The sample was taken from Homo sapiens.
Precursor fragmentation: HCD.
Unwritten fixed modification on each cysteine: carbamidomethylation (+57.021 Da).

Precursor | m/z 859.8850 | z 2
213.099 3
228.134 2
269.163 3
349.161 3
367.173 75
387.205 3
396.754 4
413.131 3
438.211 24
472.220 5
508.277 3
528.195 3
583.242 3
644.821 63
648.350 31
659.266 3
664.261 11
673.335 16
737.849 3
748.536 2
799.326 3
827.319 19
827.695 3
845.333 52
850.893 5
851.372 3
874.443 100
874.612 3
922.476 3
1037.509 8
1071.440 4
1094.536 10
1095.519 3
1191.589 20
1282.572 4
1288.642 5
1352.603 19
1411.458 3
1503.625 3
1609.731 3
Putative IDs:
1) EDEGPPGYPEPLAPGHG (90%)
Calculated mass: 1717.7584 Da; Mass error: -1.7 ppm; Intensity explained: 89%; Protein's organism: Homo sapiens; Neutral mass: 1717.755 Da; Order not shown by the fragments: E1-D2, P9-E10, P11-L12, P14-G15, H16-G17
Ion assignments: 213.099 = y2, 367.173 = y4, 438.211 = y5, 648.350 = y7, 874.443 = y9, 1037.509 = y10, 1094.536 = y11, 1191.589 = y12, 1288.642 = y13, 644.821 = y13^2+, 673.335 = y14^2+, 737.849 = y15^2+, 528.195 = b5, 845.333 = b8, 1071.440 = b10, 1352.603 = b13, 349.161 = y4-H2O, 413.131 = b4-H2O, 664.261 = b7-H2O, 827.319 = b8-H2O, 851.372 = prec-NH3^2+, 508.277 = internal-PEPLA